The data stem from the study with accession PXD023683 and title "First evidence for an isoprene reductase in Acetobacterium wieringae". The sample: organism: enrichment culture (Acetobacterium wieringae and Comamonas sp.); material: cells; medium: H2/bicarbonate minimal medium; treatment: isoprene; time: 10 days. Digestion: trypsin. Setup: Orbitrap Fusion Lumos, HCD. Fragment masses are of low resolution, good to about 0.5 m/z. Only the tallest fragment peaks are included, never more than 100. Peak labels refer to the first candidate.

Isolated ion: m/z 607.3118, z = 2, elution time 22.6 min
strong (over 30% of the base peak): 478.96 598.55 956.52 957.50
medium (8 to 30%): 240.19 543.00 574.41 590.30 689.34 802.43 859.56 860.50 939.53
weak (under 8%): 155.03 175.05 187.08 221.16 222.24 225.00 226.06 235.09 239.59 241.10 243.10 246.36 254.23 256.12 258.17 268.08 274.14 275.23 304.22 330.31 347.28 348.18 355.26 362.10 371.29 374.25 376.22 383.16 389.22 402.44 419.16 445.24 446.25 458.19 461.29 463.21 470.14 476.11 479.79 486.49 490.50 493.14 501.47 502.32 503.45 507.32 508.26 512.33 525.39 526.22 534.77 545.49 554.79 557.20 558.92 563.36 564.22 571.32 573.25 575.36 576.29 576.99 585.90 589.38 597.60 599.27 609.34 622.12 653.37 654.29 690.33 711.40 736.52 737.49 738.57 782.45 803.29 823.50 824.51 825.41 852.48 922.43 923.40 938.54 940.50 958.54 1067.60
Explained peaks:
| m/z | ion |
|---|---|
| 175.05 | y(1) |
| 240.19 | b(2)-H2O |
| 258.17 | b(2) |
| 374.25 | y(3) |
| 445.24 | y(4) |
| 446.25 | y(4) iso1 |
| 478.96 | y(9)++ |
| 507.32 | b(5)-H2O |
| 525.39 | b(5) |
| 543.00 | y(10)++ |
| 574.41 | y(5) |
| 575.36 | y(5) iso1 |
| 598.55 | precursor-H2O++ |
| 689.34 | y(6) |
| 690.33 | y(6) iso1 |
| 802.43 | y(7) |
| 803.29 | y(7) iso1 |
| 859.56 | y(8) |
| 860.50 | y(8) iso1 |
| 938.54 | y(9)-H2O |
| 939.53 | y(9)-NH3 |
| 956.52 | y(9) |
| 957.50 | y(9) iso1 |
| 1067.60 | y(10)-NH3 |
Proposed peptide: EKPGIDEAQAR
Probability: 99%
Competing matches: none
Precursor error: -0.7 ppm
Matched intensity: 70%
Precursor neutral mass: 1212.609 Da
Stretches of unproven order: Q9-A10